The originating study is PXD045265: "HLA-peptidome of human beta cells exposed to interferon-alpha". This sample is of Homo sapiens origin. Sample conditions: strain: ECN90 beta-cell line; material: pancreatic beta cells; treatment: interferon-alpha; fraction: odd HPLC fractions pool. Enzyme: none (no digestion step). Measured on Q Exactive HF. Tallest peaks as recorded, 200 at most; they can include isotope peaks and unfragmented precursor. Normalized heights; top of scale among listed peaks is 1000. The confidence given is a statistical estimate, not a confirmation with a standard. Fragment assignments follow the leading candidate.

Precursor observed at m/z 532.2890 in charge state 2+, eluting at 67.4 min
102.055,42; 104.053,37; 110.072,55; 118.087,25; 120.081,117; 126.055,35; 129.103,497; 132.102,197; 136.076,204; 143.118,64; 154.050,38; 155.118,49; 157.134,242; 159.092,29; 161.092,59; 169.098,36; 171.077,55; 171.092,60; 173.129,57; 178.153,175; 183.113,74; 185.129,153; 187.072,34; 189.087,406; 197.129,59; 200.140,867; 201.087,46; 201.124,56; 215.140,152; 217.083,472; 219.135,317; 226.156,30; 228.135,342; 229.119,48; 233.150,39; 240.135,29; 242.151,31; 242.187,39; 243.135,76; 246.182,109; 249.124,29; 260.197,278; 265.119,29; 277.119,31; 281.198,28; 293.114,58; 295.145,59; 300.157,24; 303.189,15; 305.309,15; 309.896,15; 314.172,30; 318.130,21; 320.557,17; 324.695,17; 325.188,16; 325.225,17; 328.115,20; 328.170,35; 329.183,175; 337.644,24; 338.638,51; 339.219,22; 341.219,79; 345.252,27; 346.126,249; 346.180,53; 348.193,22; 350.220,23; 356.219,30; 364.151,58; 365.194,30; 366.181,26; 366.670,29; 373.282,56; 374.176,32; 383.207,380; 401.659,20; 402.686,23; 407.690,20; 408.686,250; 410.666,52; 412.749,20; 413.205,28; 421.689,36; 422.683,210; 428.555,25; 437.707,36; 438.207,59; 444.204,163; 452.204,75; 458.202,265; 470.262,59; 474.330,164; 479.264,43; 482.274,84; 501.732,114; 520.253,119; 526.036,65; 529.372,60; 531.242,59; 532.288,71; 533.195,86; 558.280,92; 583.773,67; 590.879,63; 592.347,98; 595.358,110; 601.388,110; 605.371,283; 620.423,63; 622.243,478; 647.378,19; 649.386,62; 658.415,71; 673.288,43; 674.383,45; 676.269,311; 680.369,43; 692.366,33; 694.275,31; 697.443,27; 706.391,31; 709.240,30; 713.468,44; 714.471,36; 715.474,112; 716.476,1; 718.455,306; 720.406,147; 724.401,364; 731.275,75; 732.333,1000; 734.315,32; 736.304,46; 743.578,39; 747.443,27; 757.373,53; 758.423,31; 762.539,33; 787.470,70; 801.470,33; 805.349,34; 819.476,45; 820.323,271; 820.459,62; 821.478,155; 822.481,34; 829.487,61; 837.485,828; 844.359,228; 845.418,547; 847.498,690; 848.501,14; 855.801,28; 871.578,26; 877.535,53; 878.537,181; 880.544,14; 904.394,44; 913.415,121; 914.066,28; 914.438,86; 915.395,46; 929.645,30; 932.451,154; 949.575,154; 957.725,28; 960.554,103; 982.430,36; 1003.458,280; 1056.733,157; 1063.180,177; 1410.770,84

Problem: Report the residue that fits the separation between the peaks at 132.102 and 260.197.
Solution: The residue matching the gap of 128.095 is lysine (K), residue mass 128.095.

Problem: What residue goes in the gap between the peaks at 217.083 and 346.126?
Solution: Observed difference: 129.043. Matching residue: glutamate (E). Residue mass: 129.043.

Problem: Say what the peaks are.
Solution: 132.10 [y1 +L] | 260.20 [y2 +K] | 373.28 [y3 +I] | 474.33 [y4 +T] | 605.37 [y5 +M] | 303.19 [y5^2] | 718.46 [y6 +L] | 847.50 [y7 +E] | 217.08 [b2 +SE] | 346.13 [b3 +E] | 242.19 [y2-H2O] | 829.49 [y7-H2O] | 328.12 [b3-H2O] | 673.29 [b6-H2O] | 189.09 [a2] | 318.13 [a3] | 532.29 [parent^2] | 102.06 [imm(E)] | 104.05 [imm(M)] | 848.50 [y7 M+1]

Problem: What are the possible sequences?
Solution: SEELMTIKL
Assignment confidence: 99%

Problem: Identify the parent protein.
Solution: Suppression of tumorigenicity 18 protein (ST18, O60284), residues 906 to 914.

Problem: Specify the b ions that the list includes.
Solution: b2 and b3.